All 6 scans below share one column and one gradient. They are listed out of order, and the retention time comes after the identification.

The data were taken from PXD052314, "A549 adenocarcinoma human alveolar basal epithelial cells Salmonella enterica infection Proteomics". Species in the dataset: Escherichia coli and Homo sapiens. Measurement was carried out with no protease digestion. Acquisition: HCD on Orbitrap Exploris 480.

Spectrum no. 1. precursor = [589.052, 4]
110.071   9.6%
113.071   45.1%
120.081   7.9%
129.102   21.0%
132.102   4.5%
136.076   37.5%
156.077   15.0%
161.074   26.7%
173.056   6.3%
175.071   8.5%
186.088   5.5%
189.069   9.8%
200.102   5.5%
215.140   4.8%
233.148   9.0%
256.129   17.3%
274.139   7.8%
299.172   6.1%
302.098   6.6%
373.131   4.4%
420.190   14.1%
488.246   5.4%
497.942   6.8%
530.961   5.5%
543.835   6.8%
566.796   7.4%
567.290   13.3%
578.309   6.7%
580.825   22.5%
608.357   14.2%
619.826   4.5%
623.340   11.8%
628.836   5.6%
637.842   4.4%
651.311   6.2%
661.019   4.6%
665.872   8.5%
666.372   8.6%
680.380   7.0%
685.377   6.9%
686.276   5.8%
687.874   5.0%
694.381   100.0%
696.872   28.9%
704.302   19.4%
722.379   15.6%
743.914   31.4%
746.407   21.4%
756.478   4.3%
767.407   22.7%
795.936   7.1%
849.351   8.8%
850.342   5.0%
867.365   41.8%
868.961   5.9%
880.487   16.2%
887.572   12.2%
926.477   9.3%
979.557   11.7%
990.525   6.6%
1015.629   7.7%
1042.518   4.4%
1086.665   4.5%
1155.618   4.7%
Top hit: GMGQKDSYVGDEAQSKRGILTL 99%
Ion assignments:
mz,ion
132.102,y(1)
136.076,imm. Y
161.074,a(2)
173.056,int GD
186.088,int GQ
189.069,b(2)
215.140,y(2)-H2O
233.148,y(2)
302.098,int GDE
543.835,y(10)++
608.357,y(11)++
665.872,y(12)++
666.372,y(12)++ isotope
685.377,y(13)-H2O++
694.381,y(13)++
704.302,b(7)
722.379,y(20)+++
743.914,y(14)++
849.351,b(8)-H2O
850.342,b(8)-NH3
867.365,b(8)
868.961,y(16)++
887.572,y(8)
926.477,y(17)++
990.525,y(18)++
1015.629,y(9)
1086.665,y(10)
Likely interfering peptide: QAVLSLYATGR, 2+, precursor 589.83. Ions: b(2) 200.102, b(3) 299.172, y(5) 567.290, y(7) 767.407, y(8) 880.487, y(9) 979.557
Retention time: 50.8 min

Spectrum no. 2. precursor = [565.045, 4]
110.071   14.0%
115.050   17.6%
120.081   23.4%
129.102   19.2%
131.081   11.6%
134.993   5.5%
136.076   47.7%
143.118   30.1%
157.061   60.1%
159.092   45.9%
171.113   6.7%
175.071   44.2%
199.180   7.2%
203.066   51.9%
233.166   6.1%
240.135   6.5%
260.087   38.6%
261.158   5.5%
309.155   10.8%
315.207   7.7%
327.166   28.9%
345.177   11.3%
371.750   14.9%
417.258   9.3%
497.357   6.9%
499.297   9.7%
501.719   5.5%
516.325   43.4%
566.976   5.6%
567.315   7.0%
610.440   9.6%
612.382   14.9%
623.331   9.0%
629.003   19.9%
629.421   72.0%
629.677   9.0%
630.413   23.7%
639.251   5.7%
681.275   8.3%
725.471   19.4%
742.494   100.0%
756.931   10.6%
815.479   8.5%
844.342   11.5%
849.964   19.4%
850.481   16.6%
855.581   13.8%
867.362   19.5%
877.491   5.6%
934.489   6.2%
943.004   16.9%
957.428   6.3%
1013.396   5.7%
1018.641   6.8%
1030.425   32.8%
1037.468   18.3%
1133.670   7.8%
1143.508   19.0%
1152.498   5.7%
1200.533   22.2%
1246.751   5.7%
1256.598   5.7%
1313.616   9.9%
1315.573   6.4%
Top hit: SDGIWGEHEIDYILLVRKN 99%
Ion assignments:
mz,ion
110.071,imm. H
115.050,y(1)-H2O
131.081,y(2)++
136.076,imm. Y
143.118,int GI-CO
159.092,imm. W
171.113,int GI
175.071,a(2)
203.066,b(2)
260.087,b(3)
261.158,y(2)
315.207,y(5)++
371.750,y(6)++
417.258,y(3)
497.357,int LVRK
499.297,y(4)-NH3
516.325,y(4)
566.976,y(14)+++
567.315,y(14)+++ isotope
612.382,y(5)-NH3
629.003,y(15)+++
725.471,y(6)-NH3
742.494,y(6)
756.931,y(12)++
849.964,y(14)++
855.581,y(7)
934.489,y(15)-NH3++
943.004,y(15)++
1018.641,y(8)
1133.670,y(9)
1246.751,y(10)
Retention time: 75.3 min

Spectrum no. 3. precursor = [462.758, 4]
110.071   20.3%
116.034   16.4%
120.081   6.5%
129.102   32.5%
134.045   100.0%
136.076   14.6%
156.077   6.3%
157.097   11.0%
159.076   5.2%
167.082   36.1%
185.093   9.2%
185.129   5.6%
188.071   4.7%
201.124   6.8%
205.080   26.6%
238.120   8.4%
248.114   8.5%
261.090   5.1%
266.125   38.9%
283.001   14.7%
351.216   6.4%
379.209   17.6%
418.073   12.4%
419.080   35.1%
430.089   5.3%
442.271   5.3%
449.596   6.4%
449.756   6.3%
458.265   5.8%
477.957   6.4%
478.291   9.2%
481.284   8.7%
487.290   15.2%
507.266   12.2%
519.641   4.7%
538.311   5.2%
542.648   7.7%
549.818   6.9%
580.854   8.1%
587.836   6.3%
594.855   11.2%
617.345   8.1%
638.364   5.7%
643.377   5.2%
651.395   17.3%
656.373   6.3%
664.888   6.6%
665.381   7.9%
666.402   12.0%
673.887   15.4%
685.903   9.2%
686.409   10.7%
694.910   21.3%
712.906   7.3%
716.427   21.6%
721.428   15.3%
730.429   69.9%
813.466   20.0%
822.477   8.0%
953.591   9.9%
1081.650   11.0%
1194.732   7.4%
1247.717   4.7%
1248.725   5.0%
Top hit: GAHLQGGAKRVIISAPSAD 99%
Ion assignments:
mz,ion
110.071,imm. H
116.034,y(1)-H2O
134.045,y(1)
157.097,int PS-CO
159.076,int SA
167.082,int PS-H2O
185.093,int PS
201.124,int IS
205.080,y(2)
248.114,b(3)-H2O
266.125,b(3)
351.216,a(4)
379.209,b(4)
487.290,b(15)+++
507.266,b(5)
519.641,b(16)+++
538.311,b(11)++
594.855,b(12)++
651.395,b(13)++
685.903,b(14)-H2O++
686.409,b(14)-H2O++ isotope
694.910,b(14)++
721.428,b(15)-H2O++
730.429,b(15)++
813.466,b(17)-H2O++
822.477,b(17)++
Retention time: 34.1 min

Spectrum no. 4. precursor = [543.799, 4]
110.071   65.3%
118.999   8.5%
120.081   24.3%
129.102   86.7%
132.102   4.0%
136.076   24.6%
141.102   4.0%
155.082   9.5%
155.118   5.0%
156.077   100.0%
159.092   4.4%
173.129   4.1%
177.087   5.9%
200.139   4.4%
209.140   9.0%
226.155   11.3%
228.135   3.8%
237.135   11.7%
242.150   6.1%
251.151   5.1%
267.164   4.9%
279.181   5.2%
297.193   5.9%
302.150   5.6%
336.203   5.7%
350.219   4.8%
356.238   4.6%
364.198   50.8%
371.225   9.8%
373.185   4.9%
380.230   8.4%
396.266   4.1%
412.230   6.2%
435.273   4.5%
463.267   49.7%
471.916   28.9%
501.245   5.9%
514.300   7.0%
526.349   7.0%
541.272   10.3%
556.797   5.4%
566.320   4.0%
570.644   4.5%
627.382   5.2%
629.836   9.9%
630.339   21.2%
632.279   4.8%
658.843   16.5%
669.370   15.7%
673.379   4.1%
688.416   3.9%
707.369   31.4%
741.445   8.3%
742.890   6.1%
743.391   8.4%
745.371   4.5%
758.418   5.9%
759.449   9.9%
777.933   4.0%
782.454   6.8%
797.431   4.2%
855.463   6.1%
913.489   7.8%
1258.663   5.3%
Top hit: [+42.0106]-ALHVPKAPGFAQMLKEGAKH 99%
Ion assignments:
mz,ion
110.071,imm. H
120.081,imm. F
155.082,int PG
156.077,y(1)
200.139,int KA
209.140,int HV-CO
226.155,int PK
237.135,int HV
251.151,int LH
297.193,int PKA
302.150,int PGF
336.203,a(3)
350.219,int LHV
364.198,b(3)
371.225,b(7)-H2O++
373.185,int APGF
380.230,b(7)++
412.230,y(4)
435.273,a(4)
463.267,b(4)
471.916,y(13)+++
501.245,int PGFAQ
541.272,y(5)
556.797,y(10)++
566.320,b(11)++
570.644,y(16)+++
658.843,y(12)++
669.370,y(6)
688.416,b(6)
707.369,y(13)++
741.445,b(7)-H2O
742.890,y(14)++
743.391,y(14)++ isotope
759.449,b(7)
782.454,y(7)
855.463,y(16)++
913.489,y(8)
Retention time: 58.7 min

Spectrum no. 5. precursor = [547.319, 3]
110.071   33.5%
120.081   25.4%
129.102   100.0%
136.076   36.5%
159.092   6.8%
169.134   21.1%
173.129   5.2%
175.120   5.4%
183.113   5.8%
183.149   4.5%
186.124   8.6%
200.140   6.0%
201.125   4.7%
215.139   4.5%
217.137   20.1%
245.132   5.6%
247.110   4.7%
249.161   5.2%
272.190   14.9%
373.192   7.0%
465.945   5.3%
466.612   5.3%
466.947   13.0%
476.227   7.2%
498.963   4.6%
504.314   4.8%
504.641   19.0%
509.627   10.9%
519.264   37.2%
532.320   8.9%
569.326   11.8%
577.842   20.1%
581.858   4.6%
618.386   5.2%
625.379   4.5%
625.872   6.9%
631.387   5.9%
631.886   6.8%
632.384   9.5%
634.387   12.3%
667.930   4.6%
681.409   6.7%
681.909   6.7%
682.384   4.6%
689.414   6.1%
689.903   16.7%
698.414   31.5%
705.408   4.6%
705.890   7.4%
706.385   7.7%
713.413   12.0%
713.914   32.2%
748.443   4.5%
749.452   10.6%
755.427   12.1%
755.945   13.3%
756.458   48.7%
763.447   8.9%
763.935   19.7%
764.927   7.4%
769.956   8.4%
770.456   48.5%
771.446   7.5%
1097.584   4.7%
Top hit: LMQLPTRQEIRVR 99%
Ion assignments:
mz,ion
175.120,y(1)
217.137,a(2)
245.132,b(2)
272.190,y(4)++
373.192,b(3)
465.945,y(11)+++
509.627,y(12)+++
569.326,y(9)-NH3++
577.842,y(9)++
625.379,y(10)-H2O++
625.872,y(10)-NH3++
634.387,y(10)++
689.414,y(11)-H2O++
689.903,y(11)-NH3++
698.414,y(11)++
755.427,y(12)-NH3++
763.935,y(12)++
1097.584,b(9)
Retention time: 44.8 min

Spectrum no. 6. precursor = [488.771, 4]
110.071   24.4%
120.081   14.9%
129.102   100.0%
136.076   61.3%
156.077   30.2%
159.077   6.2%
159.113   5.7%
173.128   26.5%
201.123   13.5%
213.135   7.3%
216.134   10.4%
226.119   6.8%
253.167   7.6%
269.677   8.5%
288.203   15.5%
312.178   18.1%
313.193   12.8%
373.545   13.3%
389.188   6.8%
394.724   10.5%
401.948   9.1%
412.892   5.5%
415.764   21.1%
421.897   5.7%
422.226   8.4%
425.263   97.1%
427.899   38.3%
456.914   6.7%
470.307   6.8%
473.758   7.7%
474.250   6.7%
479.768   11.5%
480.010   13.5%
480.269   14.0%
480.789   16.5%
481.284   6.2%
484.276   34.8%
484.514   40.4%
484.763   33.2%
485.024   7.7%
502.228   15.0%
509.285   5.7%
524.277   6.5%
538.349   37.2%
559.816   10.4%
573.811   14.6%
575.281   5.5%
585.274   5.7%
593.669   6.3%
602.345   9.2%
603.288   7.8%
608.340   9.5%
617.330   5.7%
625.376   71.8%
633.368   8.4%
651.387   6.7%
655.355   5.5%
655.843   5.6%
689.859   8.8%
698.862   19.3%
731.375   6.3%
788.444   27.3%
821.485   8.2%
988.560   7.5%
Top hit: EDKFTKSKTVYSILRH 99%
Ion assignments:
mz,ion
110.071,imm. H
120.081,imm. F
136.076,imm. Y
156.077,y(1)
173.128,int TV-CO
201.123,int TV
213.135,y(3)++
216.134,int KS
269.677,y(4)++
312.178,y(2)
313.193,y(5)++
394.724,y(6)++
425.263,y(3)
470.307,int SILR
473.758,b(8)-H2O++
474.250,b(8)-NH3++
484.514,prec-NH3++++
484.763,prec-NH3++++ isotope
502.228,b(4)-H2O
524.277,b(9)-H2O++
538.349,y(4)
573.811,b(10)-H2O++
602.345,y(10)++
608.340,y(15)+++
625.376,y(5)
698.862,b(12)-H2O++
731.375,b(6)-H2O
788.444,y(6)
988.560,y(8)
Retention time: 37.3 min